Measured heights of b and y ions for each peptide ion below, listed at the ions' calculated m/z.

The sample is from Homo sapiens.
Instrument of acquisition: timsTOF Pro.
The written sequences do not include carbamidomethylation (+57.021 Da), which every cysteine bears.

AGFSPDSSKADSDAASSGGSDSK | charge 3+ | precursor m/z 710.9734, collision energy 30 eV
363.1663  100 [b4]
436.2038  65 [y4]
550.2467  56 [y6]
704.3047  56 [b15^2]
724.3108  54 [y8]
778.8372  91 [y17^2]
795.3479  56 [y9]
866.3850  21 [y10]
928.3931  8 [y20^2]
1001.9272  84 [y21^2]
1068.4440  39 [y12]

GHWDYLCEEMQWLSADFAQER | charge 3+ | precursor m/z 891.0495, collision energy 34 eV
418.6985  79 [y7^2]
432.2201  42 [y3]
503.2572  72 [y4]
531.2109  79 [b8^2]
611.7962  81 [y10^2]
650.3256  100 [y5]
659.2573  19 [b5]
765.3526  58 [y6]
772.3413  43 [b6]
818.3214  33 [b12^2]
836.3897  37 [y7]
870.3883  83 [y14^2]
874.8634  55 [b13^2]
923.4218  83 [y8]
950.4036  83 [y15^2]
953.8980  74 [b15^2]
1036.5059  57 [y9]
1061.4146  35 [b8]
1222.5851  19 [y10]

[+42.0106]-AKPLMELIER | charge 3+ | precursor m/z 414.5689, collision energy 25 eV
292.1673  52 [b5^2]
395.7100  43 [y6^2]
417.2456  44 [y3]
452.2520  61 [y7^2]
500.7784  96 [y8^2]
530.3297  100 [y4]
790.4128  71 [y6]
903.4968  69 [y7]

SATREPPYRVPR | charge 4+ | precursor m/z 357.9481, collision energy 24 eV
272.1717  63 [y2]
345.7059  59 [y5^2]
371.2401  89 [y3]
416.2252  34 [b4]
442.7587  100 [y7^2]
507.2800  83 [y8^2]
527.3412  54 [y4]
545.2678  68 [b5]
627.8331  62 [b11^2]
787.4573  56 [y6]

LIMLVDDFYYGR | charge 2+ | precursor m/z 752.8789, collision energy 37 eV
227.1754  21 [b2]
232.1404  33 [y2]
358.2159  46 [b3]
395.2037  42 [y3]
471.3000  96 [b4]
558.2671  46 [y4]
570.3683  14 [b5]
705.3355  100 [y5]
820.3624  22 [y6]
935.3894  91 [y7]
947.4907  21 [b8]
1034.4578  62 [y8]
1147.5419  30 [y9]
1278.5824  31 [y10]

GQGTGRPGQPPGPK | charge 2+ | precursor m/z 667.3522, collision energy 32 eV
398.2398  100 [y4]
495.2926  65 [y5]
557.2791  45 [b6]
777.4254  39 [y8]
839.4119  52 [b9]
1148.6171  49 [y12]